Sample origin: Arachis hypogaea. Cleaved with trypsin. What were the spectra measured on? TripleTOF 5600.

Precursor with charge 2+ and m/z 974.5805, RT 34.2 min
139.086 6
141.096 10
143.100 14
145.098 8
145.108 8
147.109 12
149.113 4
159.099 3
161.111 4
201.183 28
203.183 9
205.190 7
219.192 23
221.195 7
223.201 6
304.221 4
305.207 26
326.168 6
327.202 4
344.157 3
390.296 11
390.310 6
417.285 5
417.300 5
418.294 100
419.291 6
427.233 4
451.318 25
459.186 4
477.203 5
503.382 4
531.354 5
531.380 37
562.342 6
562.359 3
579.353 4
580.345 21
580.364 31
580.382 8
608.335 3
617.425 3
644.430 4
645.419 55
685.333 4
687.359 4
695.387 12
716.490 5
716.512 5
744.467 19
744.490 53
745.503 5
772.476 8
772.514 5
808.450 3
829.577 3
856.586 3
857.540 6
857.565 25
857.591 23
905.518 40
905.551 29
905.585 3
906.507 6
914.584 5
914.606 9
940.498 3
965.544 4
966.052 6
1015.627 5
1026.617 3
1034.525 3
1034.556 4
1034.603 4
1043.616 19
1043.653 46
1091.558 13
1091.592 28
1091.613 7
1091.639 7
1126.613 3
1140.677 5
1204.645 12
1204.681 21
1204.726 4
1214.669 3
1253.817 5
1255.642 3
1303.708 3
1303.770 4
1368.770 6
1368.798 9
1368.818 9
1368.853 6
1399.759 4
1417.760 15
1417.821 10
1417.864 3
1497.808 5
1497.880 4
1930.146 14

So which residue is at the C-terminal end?
Lysine [K].

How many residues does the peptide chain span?
Residue count: 12.

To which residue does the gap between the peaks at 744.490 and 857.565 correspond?
It works out to 113.075, which fits leucine or isoleucine (L/I) (residue mass 113.084).

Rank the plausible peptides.
(+304.21)-IINVIGEPIDEK(+304.21)
P(correct): 0.99

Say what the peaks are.
451.318: y1; 580.364: y2; 695.387: y3; 905.518: y5; 1034.556: y6; 1091.592: y7; 1204.681: y8; 1417.760: y10; 418.294: b1; 531.380: b2; 645.419: b3; 744.490: b4; 857.565: b5; 914.606: b6; 1043.653: b7; 1140.677: b8; 1368.798: b10; 562.342: y2-H2O; 1399.759: y10-H2O; 1026.617: b7-NH3; 390.296: a1; 503.382: a2; 617.425: a3; 716.490: a4; 829.577: a5; 966.052: precursor-NH3²⁺; 326.168: internal PID; 327.202: internal INV